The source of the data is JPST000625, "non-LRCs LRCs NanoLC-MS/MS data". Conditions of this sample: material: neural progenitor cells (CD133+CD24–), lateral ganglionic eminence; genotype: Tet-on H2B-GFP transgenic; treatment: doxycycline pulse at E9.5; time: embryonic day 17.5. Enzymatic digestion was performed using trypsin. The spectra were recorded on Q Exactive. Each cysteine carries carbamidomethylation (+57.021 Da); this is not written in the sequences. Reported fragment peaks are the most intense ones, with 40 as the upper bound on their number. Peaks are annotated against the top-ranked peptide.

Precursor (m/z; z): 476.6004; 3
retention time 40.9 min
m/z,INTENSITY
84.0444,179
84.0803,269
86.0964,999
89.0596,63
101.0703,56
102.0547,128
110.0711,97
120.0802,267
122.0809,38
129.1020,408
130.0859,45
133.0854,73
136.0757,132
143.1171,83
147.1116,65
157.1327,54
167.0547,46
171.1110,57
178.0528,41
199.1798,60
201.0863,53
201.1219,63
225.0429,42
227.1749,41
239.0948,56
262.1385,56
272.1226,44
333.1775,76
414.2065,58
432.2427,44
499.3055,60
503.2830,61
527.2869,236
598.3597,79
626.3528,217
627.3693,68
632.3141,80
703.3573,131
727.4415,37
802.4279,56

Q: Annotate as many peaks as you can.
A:
- imm. E-H2O, 84.0444
- imm. K-NH3, 84.0803
- imm. L/I, 86.0964
- imm. E, 102.0547
- y1-H2O, 129.1020
- y1-NH3, 130.0859
- internal VA-CO, 143.1171
- y1, 147.1116
- internal VA, 171.1110
- internal AE, 201.0863
- y2, 262.1385
- internal AEA, 272.1226
- y3, 333.1775
- b4, 414.2065
- y4, 432.2427
- y5, 503.2830
- b5, 527.2869
- a6, 598.3597
- b6, 626.3528
- y6, 632.3141
- y7, 703.3573
- y8, 802.4279

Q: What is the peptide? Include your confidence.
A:
- RDAALVVAEAVADK (prob. 99%)

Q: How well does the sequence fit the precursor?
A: Calculation gives m/z 476.5999, hence an error of +1.0 ppm.

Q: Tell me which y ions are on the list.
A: y1, y2, y3, y4, y5, y6, y7 and y8.